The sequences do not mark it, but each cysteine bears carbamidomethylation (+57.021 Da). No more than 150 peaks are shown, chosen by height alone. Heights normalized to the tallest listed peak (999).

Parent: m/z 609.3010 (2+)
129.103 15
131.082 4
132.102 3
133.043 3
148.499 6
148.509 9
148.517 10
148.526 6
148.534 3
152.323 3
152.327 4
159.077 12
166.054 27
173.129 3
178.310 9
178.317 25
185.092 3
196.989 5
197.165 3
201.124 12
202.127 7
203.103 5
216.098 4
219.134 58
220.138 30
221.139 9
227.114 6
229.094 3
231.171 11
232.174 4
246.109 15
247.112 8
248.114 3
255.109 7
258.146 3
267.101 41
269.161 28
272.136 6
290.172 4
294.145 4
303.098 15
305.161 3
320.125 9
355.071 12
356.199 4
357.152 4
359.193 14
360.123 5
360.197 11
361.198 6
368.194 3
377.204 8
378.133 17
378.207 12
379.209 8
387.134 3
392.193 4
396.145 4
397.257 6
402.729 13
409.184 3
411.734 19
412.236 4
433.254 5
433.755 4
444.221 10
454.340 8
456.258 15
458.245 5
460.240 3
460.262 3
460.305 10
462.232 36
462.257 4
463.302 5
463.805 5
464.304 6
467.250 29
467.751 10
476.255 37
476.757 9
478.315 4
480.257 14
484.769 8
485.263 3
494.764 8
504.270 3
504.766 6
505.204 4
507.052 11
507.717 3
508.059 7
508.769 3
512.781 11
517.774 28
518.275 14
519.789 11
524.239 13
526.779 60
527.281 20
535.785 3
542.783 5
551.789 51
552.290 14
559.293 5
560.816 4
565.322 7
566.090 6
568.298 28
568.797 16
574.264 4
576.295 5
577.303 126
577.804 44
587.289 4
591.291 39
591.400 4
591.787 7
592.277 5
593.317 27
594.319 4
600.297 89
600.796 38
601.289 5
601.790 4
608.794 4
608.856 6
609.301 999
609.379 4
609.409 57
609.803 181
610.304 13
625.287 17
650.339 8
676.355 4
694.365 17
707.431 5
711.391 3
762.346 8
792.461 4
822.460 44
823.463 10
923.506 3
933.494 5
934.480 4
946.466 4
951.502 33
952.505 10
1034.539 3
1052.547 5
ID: DRIAHTKETM[Oxidation] (confident, 99%)
Molecular formula: C49H84N16O18S; Monoisotopic mass: 1216.5870 Da; Matched intensity: 72%; Bonds covered: 8 of 9; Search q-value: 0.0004; Taxon: Homo sapiens; Cleavage: one end was not made by the enzyme
Annotated peaks:
ion	m/z
y1	166.054
y2	267.101
y3	396.145
y4	524.239
y5	625.287
y6	762.346
y8	946.466
y9²⁺	551.789
b2	272.136
b4	456.258
b5	593.317
b6	694.365
b7	822.460
b7²⁺	411.734
b8	951.502
b8²⁺	476.255
b9	1052.547
b9²⁺	526.779
y2-CH4SO	203.103
y3-H2O	378.133
y4-CH4SO	460.240
y9-CH4SO²⁺	519.789
y9-H2O²⁺	542.783
b2-NH3	255.109
b3-NH3	368.194
b5-NH3	576.295
b6-H2O	676.355
b7-H2O²⁺	402.729
b8-H2O	933.494
b8-NH3	934.480
b8-H2O²⁺	467.250
b9-H2O	1034.539
b9-H2O²⁺	517.774
a5	565.322
a8	923.506
precursor-CH4SO²⁺	577.303
precursor-H2O²⁺	600.297
precursor²⁺	609.301
int(KE)	258.146
int(TKE)	359.193
b7²⁺ M+1	412.236
b8-H2O²⁺ M+1	467.751
b8²⁺ M+1	476.757
b9-H2O²⁺ M+1	518.275
b9²⁺ M+1	527.281
y9²⁺ M+1	552.290
precursor-CH4SO²⁺ M+1	577.804
b5 M+1	594.319
precursor-H2O²⁺ M+1	600.796
precursor²⁺ M+1	609.803
precursor²⁺ M+2	610.304
b7 M+1	823.463
b8 M+1	952.505

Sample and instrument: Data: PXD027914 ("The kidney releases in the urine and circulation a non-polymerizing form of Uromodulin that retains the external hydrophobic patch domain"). The sample was prepared from Homo sapiens. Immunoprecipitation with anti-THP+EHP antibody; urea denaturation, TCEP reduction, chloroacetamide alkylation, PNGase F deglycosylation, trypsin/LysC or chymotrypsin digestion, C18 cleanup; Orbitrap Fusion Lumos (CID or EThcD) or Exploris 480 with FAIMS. Protease: chymotrypsin. Acquired with HCD fragmentation.